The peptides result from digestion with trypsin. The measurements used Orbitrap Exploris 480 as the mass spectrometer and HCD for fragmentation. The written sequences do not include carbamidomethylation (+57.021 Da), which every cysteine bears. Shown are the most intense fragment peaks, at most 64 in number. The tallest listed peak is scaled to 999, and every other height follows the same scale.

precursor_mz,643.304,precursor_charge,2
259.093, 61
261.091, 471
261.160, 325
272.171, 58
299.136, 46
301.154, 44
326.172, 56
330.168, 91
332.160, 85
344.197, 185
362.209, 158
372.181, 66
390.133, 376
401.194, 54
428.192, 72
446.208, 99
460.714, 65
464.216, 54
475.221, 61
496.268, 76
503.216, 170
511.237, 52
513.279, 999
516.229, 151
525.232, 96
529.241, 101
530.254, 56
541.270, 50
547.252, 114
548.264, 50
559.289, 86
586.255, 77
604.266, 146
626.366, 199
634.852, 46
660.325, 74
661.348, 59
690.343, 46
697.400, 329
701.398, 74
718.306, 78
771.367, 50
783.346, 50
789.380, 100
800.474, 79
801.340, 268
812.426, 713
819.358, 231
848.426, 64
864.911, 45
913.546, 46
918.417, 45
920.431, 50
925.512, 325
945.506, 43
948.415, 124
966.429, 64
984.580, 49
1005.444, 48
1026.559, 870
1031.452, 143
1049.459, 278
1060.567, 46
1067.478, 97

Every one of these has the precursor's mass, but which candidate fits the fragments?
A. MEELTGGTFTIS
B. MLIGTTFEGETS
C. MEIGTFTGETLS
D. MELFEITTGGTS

A = MEELTGGTFTIS. Matches (b and y ions) = 8 for A, 0 for B, 3 for C and 1 for D.

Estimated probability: 0.99
Assigned peaks: 261.091 is b2, 344.197 is internal-FTI-18, 362.209 is internal-FTI, 390.133 is b3, 475.221 is a4, 503.216 is b4, 586.255 is b5-18, 604.266 is b5, 718.306 is b7, 801.340 is b8-18, 819.358 is b8, 948.415 is b9-18, 966.429 is b9, 1049.459 is b10-18, 1067.478 is b10